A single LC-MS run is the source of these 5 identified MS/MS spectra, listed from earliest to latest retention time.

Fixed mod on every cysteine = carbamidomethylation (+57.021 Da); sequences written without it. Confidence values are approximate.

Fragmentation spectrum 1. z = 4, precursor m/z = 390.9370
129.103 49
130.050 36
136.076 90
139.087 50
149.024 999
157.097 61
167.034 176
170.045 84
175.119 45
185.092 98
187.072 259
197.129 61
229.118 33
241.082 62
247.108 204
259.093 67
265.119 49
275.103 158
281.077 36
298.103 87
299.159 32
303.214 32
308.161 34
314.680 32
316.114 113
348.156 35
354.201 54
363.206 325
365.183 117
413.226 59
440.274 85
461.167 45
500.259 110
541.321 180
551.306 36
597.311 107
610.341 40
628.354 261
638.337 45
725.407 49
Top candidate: EYGEQ[Deamidated]IDPSTHRK (confidence 85%)
PTMs: deamidation on Q5
Source protein: Protein canopy homolog 2 (CNPY2, Q9Y2B0)
Species: Homo sapiens
Peak identities:
129.10  y1-H2O
136.08  imm. Y
265.12  a2
275.10  b2-H2O
298.10  GEQ[Deamidated]-H2O internal
303.21  y2
314.68  y5^2
316.11  GEQ[Deamidated] internal
354.20  y6-H2O^2
363.21  y6^2
440.27  y3
461.17  b4-H2O
541.32  y4
610.34  y5-H2O
628.35  y5
725.41  y6

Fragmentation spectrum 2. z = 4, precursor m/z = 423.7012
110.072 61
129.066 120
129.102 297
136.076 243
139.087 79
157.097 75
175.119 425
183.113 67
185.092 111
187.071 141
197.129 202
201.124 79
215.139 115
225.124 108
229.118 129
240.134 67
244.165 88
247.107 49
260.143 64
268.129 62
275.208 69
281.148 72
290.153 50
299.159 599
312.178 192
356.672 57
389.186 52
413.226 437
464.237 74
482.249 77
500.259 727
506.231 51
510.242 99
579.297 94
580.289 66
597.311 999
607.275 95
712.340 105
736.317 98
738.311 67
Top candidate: MKEYGEQIDPSTHR selected as M+1 (confidence 90%)
PTMs: none
Source protein: Protein canopy homolog 2 (CNPY2, Q9Y2B0)
Species: Homo sapiens
Peak identities:
110.07  imm. H
136.08  imm. Y
157.10  PS-CO internal
175.12  y1
185.09  PS internal
187.07  GE internal
201.12  ID-CO internal
229.12  ID internal
260.14  b2
290.15  y5-H2O^2
299.16  y5^2
312.18  y2
356.67  y6^2
389.19  b3
413.23  y3
482.25  y4-H2O
500.26  y4
506.23  b13^3
579.30  y5-H2O
580.29  y5-NH3
597.31  y5
712.34  y6
738.31  b6

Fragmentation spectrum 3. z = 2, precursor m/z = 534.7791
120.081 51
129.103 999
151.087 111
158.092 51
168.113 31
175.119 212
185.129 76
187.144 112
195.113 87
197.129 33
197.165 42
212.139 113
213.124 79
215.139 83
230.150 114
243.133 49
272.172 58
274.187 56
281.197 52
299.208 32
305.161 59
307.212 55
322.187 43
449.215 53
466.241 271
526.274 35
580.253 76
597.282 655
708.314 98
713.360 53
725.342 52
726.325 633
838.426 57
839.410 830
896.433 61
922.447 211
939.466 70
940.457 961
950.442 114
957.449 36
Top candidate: KTIQ[Deamidated]MGSFR (confidence 99%)
PTMs: deamidation on Q4
Source protein: Protein canopy homolog 2 (CNPY2, Q9Y2B0)
Species: Homo sapiens
Peak identities:
120.08  imm. F
158.09  y1-NH3
175.12  y1
187.14  TI-CO internal
197.13  TI-H2O internal
212.14  b2-H2O
213.12  b2-NH3
215.14  TI internal
230.15  b2
243.13  IQ[Deamidated] internal
305.16  y2-NH3
322.19  y2
449.22  y4-NH3
466.24  y4
580.25  y5-NH3
597.28  y5
708.31  y6-H2O
726.33  y6
839.41  y7
922.45  y8-H2O
940.46  y8

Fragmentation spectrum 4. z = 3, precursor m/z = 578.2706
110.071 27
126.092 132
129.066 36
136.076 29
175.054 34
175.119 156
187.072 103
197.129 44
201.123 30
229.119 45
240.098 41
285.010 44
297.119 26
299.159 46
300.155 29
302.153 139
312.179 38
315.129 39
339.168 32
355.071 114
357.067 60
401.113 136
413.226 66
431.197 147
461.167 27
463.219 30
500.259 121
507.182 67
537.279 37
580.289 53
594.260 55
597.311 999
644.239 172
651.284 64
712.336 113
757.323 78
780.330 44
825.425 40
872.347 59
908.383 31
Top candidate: [Acetyl]-MKEYGEQIDPSTHR (confidence 99%)
PTMs: acetylation on the N-terminus
Source protein: Protein canopy homolog 2 (CNPY2, Q9Y2B0)
Species: Homo sapiens
Peak identities:
110.07  imm. H
136.08  imm. Y
175.12  y1
187.07  GE internal
201.12  ID-CO internal
229.12  ID internal
297.12  GEQ-H2O internal
299.16  y5^2
302.15  b2
312.18  y2
315.13  GEQ internal
413.23  y3
431.20  b3
500.26  y4
580.29  y5-NH3
594.26  b4
597.31  y5
651.28  b5
712.34  y6
780.33  b6
825.43  y7
908.38  b7

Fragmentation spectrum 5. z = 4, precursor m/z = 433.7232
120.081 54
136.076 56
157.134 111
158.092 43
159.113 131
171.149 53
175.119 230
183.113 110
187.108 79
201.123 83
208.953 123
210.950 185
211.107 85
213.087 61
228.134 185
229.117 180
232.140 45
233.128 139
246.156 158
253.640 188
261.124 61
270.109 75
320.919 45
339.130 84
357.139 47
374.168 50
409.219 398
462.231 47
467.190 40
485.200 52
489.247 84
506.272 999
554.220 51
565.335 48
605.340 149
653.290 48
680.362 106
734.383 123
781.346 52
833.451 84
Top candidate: INPDGSQSVVEVPYAR selected as M+1 (confidence 90%)
PTMs: none
Source protein: Protein canopy homolog 2 (CNPY2, Q9Y2B0)
Species: Homo sapiens
Peak identities:
136.08  imm. Y
158.09  y1-NH3
159.11  SV-CO internal
175.12  y1
187.11  SV internal
201.12  VE-CO internal
211.11  b2-NH3
213.09  PD internal
228.13  b2
229.12  VE internal
233.13  PY-CO internal
246.16  y2
253.64  y4^2
261.12  PY internal
270.11  PDG internal
357.14  PDGS internal
409.22  y3
485.20  PDGSQ internal
489.25  y4-NH3
506.27  y4
605.34  y5
734.38  y6
781.35  b8-H2O
833.45  y7

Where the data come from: Material from Homo sapiens was analysed. Proteolysis: trypsin. MS2 fragmentation method: HCD.